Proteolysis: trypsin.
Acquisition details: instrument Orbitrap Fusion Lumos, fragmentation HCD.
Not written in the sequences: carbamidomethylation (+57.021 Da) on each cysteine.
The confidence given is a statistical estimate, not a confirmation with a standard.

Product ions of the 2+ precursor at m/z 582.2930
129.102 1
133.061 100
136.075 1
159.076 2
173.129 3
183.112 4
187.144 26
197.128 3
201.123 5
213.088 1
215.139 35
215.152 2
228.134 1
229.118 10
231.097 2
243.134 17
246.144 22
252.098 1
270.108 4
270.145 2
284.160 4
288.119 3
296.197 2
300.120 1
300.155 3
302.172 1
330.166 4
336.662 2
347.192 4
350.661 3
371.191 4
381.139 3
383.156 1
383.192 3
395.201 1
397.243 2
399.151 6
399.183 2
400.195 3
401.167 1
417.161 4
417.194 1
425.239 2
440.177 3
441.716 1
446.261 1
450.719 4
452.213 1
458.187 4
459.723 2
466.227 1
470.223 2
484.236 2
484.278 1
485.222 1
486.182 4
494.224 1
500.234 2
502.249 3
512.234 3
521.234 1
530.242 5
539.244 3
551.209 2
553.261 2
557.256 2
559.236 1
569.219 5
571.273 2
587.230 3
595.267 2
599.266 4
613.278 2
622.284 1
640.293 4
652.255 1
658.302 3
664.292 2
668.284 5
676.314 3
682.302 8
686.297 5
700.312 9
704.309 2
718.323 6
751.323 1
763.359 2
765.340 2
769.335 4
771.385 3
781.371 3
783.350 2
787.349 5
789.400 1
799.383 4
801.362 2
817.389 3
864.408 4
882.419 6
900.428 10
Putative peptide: IEGTESTVTLN
ID confidence: 0.99
Chemical formula: C48H82N12O21; Calculated mass: 1162.5717 Da; Precursor mass error: -0.3 ppm; Explained intensity: 60%; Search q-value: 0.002; Termini: one end was not made by the enzyme
Ion assignments: y1 (133.061), y2 (246.144), y3 (347.192), y4 (446.261), b2 (243.134), b3 (300.155), b5 (530.242), b7 (718.323), b8 (817.389), y2-H2O (228.134), y2-NH3 (229.118), y3-NH3 (330.166), b4-H2O (383.192), b5-H2O (512.234), b6-H2O (599.266), b7-H2O (700.312), b8-H2O (799.383), b9-H2O (900.428), a2 (215.139), a5 (502.249), a8 (789.400), int GT (159.076), int TV-CO (173.129), int TV-H2O (183.112), int TV (201.123), int TE-H2O (213.088), int TE (231.097), int EGT-H2O (270.108), int TVT-H2O (284.160), int EGT (288.119), int TVT (302.172), int EGTE (417.161), int ESTV (417.194)